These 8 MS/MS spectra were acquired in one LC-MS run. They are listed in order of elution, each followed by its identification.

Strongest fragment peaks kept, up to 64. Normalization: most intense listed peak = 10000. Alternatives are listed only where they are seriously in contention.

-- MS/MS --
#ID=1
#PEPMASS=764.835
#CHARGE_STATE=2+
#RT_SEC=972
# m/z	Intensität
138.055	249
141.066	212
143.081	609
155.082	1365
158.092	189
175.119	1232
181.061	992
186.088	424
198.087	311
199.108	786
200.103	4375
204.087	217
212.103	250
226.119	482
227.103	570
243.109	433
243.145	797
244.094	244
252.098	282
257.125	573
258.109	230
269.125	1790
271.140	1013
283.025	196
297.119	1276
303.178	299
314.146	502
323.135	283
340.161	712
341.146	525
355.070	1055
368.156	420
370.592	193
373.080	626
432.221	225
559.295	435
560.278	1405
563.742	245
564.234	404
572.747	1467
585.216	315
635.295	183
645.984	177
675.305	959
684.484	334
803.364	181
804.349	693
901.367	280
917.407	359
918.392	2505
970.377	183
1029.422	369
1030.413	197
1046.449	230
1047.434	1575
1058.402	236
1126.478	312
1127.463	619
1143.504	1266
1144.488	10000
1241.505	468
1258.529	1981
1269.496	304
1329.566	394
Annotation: 175.119 is y1 | 303.178 is y2 | 432.221 is y3 | 560.278 is y4 | 675.305 is y5 | 804.349 is y6 | 918.392 is y7 | 1047.434 is y8 | 1144.488 is y9 | 572.747 is y9++ | 1258.529 is y10 | 1329.566 is y11 | 200.103 is b3 | 271.140 is b4 | 158.092 is y1-NH3 | 901.367 is y7-NH3 | 1029.422 is y8-H2O | 1030.413 is y8-NH3 | 1126.478 is y9-H2O | 1127.463 is y9-NH3 | 563.742 is y9-H2O++ | 564.234 is y9-NH3++ | 1241.505 is y10-NH3 | 368.156 is b5-NH3 | 243.145 is a4 | 143.081 is internal AA | 186.088 is internal AN | 199.108 is internal PE-CO | 212.103 is internal NP | 227.103 is internal PE | 244.094 is internal EN | 257.125 is internal AAN | 258.109 is internal QQ(+0.98) | 323.135 is internal NPE-H2O | 341.146 is internal NPE | 585.216 is internal PENED
First choice: GAAANPENEDQQ(+0.98)QR - 0.85; or GAAANPENEDQQQ(+0.98)R - 0.05
Too few site-determining ions to place the modification firmly.
Mods: deamidation on Q12
Matched intensity: 72%

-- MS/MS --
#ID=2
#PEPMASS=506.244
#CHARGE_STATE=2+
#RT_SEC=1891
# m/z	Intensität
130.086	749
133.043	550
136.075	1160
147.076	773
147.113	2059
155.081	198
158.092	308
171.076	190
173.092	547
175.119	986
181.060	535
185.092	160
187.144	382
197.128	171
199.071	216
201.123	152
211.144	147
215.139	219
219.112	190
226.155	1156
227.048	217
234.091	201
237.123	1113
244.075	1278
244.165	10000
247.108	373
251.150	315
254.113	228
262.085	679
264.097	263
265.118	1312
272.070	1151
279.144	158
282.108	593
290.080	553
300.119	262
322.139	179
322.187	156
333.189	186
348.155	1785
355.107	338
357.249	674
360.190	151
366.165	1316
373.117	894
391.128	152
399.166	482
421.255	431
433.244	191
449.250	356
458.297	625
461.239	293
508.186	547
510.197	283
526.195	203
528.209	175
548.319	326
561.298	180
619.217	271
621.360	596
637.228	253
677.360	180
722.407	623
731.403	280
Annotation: 147.113 is y1 | 244.165 is y2 | 357.249 is y3 | 458.297 is y4 | 621.360 is y5 | 722.407 is y6 | 290.080 is b2 | 391.128 is b3 | 130.086 is y1-NH3 | 226.155 is y2-H2O | 272.070 is b2-H2O | 373.117 is b3-H2O | 637.228 is b5-H2O | 262.085 is a2 | 187.144 is internal TI-CO | 197.128 is internal TI-H2O | 211.144 is internal IP | 215.139 is internal TI | 237.123 is internal TY-CO | 247.108 is internal TY-H2O | 265.118 is internal TY | 348.155 is internal TYT-H2O | 366.165 is internal TYT | 526.195 is internal C(+57.02)TYT | 133.043 is imm. C(cam) | 136.075 is imm. Y
First choice: EC(+57.02)TYTIPK - 0.99
Mods: carbamidomethylation on C2
Matched intensity: 69%

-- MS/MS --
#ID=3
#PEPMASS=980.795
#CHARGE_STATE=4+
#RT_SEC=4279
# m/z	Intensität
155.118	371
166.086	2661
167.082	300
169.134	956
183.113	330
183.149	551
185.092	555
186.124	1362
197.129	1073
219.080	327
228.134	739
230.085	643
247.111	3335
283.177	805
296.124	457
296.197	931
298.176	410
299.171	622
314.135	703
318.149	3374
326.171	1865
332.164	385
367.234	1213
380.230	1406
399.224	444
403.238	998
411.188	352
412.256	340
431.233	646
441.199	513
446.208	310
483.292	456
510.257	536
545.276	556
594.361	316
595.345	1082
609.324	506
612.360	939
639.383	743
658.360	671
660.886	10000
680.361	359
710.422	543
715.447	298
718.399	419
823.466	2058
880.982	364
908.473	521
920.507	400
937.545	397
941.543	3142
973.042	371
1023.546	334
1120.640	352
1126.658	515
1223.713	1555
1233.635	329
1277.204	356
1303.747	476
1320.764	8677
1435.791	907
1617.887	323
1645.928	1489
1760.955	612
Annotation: 715.447 is y6 | 941.543 is y8 | 1126.658 is y10 | 1223.713 is y11 | 612.360 is y11++ | 1320.764 is y12 | 660.886 is y12++ | 1435.791 is y13 | 718.399 is y13++ | 1645.928 is y15 | 823.466 is y15++ | 1760.955 is y16 | 880.982 is y16++ | 973.042 is y18++ | 1120.640 is y21++ | 1277.204 is y24++ | 247.111 is b2 | 318.149 is b3 | 431.233 is b4 | 545.276 is b5 | 658.360 is b6 | 186.124 is y3-H2O++ | 1303.747 is y12-NH3 | 183.113 is b2-CH4SO | 367.234 is b4-CH4SO | 594.361 is b6-CH4SO | 403.238 is a4 | 167.082 is internal PS-H2O | 169.134 is internal PV-CO | 185.092 is internal PS | 197.129 is internal PV | 219.080 is internal M(+15.99)A | 228.134 is internal IN | 283.177 is internal GKP | 296.124 is internal PSE-H2O | 296.197 is internal PVV | 298.176 is internal PSL | 299.171 is internal AIN | 314.135 is internal PSE | 326.171 is internal EPV | 332.164 is internal M(+15.99)AI | 380.230 is internal PPGK | 399.224 is internal VALD | 411.188 is internal PSEP | 412.256 is internal AINL | 441.199 is internal DPID | 446.208 is internal M(+15.99)AIN | 510.257 is internal PSEPV | 595.345 is internal PVVALD | 609.324 is internal PSEPVV
First choice: VM(+15.99)AINLAGVGKPSLPSEPVVALDPIDPPGKPEVINITR - 0.90
Mods: oxidation on M2
Matched intensity: 88%

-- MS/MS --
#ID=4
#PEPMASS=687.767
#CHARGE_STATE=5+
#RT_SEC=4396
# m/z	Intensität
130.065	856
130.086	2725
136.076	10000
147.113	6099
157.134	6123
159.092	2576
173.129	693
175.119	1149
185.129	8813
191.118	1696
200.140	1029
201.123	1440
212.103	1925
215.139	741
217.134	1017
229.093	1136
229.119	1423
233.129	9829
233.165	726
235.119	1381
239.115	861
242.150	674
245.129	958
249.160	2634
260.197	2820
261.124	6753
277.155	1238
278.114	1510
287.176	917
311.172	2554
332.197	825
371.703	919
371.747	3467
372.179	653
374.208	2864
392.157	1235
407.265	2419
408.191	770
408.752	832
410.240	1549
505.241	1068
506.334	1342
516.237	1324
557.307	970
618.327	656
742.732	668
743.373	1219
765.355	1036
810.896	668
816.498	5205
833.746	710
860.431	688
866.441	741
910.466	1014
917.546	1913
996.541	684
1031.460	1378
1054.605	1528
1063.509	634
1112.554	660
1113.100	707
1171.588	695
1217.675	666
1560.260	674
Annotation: 147.113 is y1 | 260.197 is y2 | 407.265 is y3 | 506.334 is y4 | 816.498 is y7 | 408.752 is y7++ | 917.546 is y8 | 1054.605 is y9 | 1217.675 is y10 | 1113.100 is y18++ | 910.466 is y22+++ | 185.129 is b2 | 332.197 is b3 | 130.086 is y1-NH3 | 157.134 is a2 | 212.103 is internal PN | 215.139 is internal LT | 217.134 is internal FP-CO | 229.093 is internal NN | 233.129 is internal PY-CO | 235.119 is internal PH | 239.115 is internal HT | 245.129 is internal FP | 249.160 is internal YL-CO | 261.124 is internal PY | 277.155 is internal YL | 278.114 is internal YN | 311.172 is internal PNV | 372.179 is internal PHH | 374.208 is internal PYL | 392.157 is internal YNN | 408.191 is internal FPY | 410.240 is internal PNVV | 505.241 is internal LYNN | 557.307 is internal PNVVF | 765.355 is internal PYLYNN | 136.076 is imm. Y | 159.092 is imm. W
First choice: IAFPYLYNNLPHHVHLTWYHTPNVVFIK at M+1 - 0.90
Mods: none
Matched intensity: 79%

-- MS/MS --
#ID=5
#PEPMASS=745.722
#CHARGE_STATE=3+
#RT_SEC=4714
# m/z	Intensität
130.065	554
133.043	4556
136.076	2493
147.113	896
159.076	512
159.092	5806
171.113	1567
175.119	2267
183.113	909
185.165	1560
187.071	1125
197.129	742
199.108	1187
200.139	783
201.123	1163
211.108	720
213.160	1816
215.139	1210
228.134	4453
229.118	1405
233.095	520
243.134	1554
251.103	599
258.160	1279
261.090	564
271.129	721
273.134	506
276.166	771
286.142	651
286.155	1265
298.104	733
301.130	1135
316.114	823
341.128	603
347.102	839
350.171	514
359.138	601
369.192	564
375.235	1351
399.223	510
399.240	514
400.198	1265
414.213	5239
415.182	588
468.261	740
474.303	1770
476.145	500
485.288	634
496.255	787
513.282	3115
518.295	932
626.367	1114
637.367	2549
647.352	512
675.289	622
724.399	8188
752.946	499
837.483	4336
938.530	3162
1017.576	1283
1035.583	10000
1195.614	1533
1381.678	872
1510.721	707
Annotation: 175.119 is y1 | 276.166 is y2 | 375.235 is y3 | 474.303 is y4 | 637.367 is y5 | 724.399 is y6 | 837.483 is y7 | 938.530 is y8 | 1035.583 is y9 | 518.295 is y9++ | 1195.614 is y10 | 1381.678 is y12 | 1510.721 is y13 | 228.134 is b2 | 414.213 is b3 | 513.282 is b4 | 626.367 is b5 | 1017.576 is y9-H2O | 211.108 is b2-NH3 | 496.255 is b4-NH3 | 200.139 is a2 | 485.288 is a4 | 159.076 is internal EG-CO | 171.113 is internal PT-CO | 183.113 is internal LS-H2O | 185.165 is internal VI-CO | 187.071 is internal EG | 197.129 is internal TL-H2O | 199.108 is internal PT | 201.123 is internal LS | 213.160 is internal VI | 215.139 is internal TL | 229.118 is internal VE | 251.103 is internal SY | 258.160 is internal WV-CO | 273.134 is internal NW-CO | 286.142 is internal VEG | 286.155 is internal WV | 298.104 is internal EGE-H2O | 301.130 is internal NW | 316.114 is internal EGE | 341.128 is internal C(+57.02)PT-H2O | 347.102 is internal GEC(+57.02) | 350.171 is internal SYV | 359.138 is internal C(+57.02)PT | 399.223 is internal IVEG | 399.240 is internal WVI | 400.198 is internal NWV | 415.182 is internal VEGE | 476.145 is internal EGEC(+57.02) | 133.043 is imm. C(cam) | 136.076 is imm. Y | 159.092 is imm. W
First choice: LNWVIVEGEC(+57.02)PTLSYVVTR - 0.99
Mods: carbamidomethylation on C10
Matched intensity: 93%

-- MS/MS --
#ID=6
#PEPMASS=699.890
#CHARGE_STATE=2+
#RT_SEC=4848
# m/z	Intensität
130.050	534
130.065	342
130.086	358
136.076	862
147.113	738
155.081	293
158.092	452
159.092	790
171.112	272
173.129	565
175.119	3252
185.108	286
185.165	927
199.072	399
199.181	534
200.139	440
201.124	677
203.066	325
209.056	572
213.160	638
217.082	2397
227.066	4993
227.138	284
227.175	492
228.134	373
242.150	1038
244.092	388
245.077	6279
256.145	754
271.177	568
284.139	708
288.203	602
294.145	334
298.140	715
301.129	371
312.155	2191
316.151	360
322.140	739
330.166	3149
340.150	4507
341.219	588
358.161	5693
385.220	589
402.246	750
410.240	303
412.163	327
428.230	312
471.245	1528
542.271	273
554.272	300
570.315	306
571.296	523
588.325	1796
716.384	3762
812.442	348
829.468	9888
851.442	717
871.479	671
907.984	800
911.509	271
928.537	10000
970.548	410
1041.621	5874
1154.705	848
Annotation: 175.119 is y1 | 288.203 is y2 | 402.246 is y3 | 588.325 is y4 | 716.384 is y5 | 829.468 is y6 | 928.537 is y7 | 1041.621 is y8 | 1154.705 is y9 | 245.077 is b2 | 358.161 is b3 | 471.245 is b4 | 570.315 is b5 | 158.092 is y1-NH3 | 271.177 is y2-NH3 | 385.220 is y3-NH3 | 571.296 is y4-NH3 | 812.442 is y6-NH3 | 911.509 is y7-NH3 | 227.066 is b2-H2O | 340.150 is b3-H2O | 130.050 is a1 | 217.082 is a2 | 330.166 is a3 | 173.129 is internal SL-CO | 185.165 is internal LV-CO | 199.181 is internal LL-CO | 200.139 is internal NI-CO | 201.124 is internal SL | 213.160 is internal LV | 227.175 is internal LL | 228.134 is internal NI | 242.150 is internal IQ | 301.129 is internal WN | 341.219 is internal VIQ | 428.230 is internal IQW | 542.271 is internal IQWN | 159.092 is imm. W
First choice: (+42.01)-DSLLVIQWNIR - 0.99
Mods: acetylation on the N-terminus
Matched intensity: 84%

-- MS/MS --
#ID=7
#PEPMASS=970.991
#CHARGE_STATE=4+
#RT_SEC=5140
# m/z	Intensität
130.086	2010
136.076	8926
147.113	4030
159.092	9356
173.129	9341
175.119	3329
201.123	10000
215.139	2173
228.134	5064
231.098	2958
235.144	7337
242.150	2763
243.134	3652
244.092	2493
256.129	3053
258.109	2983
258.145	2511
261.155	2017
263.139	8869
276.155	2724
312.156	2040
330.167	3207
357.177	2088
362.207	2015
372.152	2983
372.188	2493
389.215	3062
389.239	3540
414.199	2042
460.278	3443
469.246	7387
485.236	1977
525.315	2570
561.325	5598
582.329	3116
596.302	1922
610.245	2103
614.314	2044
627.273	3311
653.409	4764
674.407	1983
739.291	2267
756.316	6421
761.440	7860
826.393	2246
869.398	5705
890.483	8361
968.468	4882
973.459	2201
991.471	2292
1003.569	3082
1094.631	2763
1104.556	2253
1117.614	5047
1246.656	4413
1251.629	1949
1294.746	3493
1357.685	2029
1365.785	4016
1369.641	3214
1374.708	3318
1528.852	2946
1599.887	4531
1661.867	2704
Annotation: 147.113 is y1 | 276.155 is y2 | 389.239 is y3 | 460.278 is y4 | 561.325 is y5 | 674.407 is y6 | 761.440 is y7 | 890.483 is y8 | 1003.569 is y9 | 1117.614 is y10 | 1246.656 is y11 | 1374.708 is y12 | 1661.867 is y15 | 201.123 is b2 | 330.167 is b3 | 614.314 is b6 | 991.471 is b9 | 1104.556 is b10 | 1251.629 is b11 | 130.086 is y1-NH3 | 258.145 is y2-H2O | 1357.685 is y12-NH3 | 312.156 is b3-H2O | 596.302 is b6-H2O | 826.393 is b8-H2O | 973.459 is b9-H2O | 173.129 is a2 | 215.139 is internal LT | 228.134 is internal NL | 231.098 is internal ET | 242.150 is internal LQ | 243.134 is internal LE | 244.092 is internal EN | 256.129 is internal PGT | 258.109 is internal QE | 357.177 is internal NLE | 362.207 is internal TFL | 372.152 is internal ENQ | 414.199 is internal LEGN | 485.236 is internal NQEL | 627.273 is internal PGTENQ
First choice: SLEGNLETFLFPGTENQELVSSLQENLESLTALEK at M+1 - 0.90
Mods: none
Matched intensity: 57%

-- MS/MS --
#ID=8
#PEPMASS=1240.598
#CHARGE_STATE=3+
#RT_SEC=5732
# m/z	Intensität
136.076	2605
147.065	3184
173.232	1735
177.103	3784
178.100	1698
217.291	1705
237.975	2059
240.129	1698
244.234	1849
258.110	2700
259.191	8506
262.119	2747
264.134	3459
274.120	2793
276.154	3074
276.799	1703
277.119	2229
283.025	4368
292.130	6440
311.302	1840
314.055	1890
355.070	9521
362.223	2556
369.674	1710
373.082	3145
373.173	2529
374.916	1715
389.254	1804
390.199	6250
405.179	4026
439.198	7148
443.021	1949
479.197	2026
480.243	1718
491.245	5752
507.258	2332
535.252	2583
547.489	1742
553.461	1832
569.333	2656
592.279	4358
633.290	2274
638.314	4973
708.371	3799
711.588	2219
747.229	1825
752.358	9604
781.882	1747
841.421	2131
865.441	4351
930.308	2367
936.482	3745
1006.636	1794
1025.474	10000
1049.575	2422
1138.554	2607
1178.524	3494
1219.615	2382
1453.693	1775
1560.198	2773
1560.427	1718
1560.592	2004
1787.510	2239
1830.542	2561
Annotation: 276.154 is y2 | 390.199 is y3 | 491.245 is y4 | 638.314 is y5 | 752.358 is y6 | 865.441 is y7 | 1025.474 is y8 | 1138.554 is y9 | 292.130 is b2 | 439.198 is b3 | 708.371 is b6 | 936.482 is b8 | 1049.575 is b9 | 373.173 is y3-NH3 | 274.120 is b2-H2O | 535.252 is b4-NH3 | 592.279 is b5-NH3 | 264.134 is a2 | 258.110 is internal EQ | 262.119 is internal FN | 277.119 is internal FE | 405.179 is internal FEQ | 136.076 is imm. Y
First choice: QYFIGVLDIAGFEIFDFNSFEQLC(+57.02)INFTNEK at M+1 - 0.90
Mods: carbamidomethylation on C24
Matched intensity: 49%

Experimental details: The sample derives from Homo sapiens. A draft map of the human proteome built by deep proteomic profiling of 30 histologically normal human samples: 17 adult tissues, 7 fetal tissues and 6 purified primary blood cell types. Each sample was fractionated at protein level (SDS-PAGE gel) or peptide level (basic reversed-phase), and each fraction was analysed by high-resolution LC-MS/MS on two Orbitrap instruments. Sample conditions: clinical group: histologically normal; time: fetal; material: heart; extract: SDS-PAGE gel protein fractionation; method: gel fractionation, LTQ Orbitrap Velos; fraction: 05. Peptides were produced with trypsin as the protease. The method of fragmentation was HCD.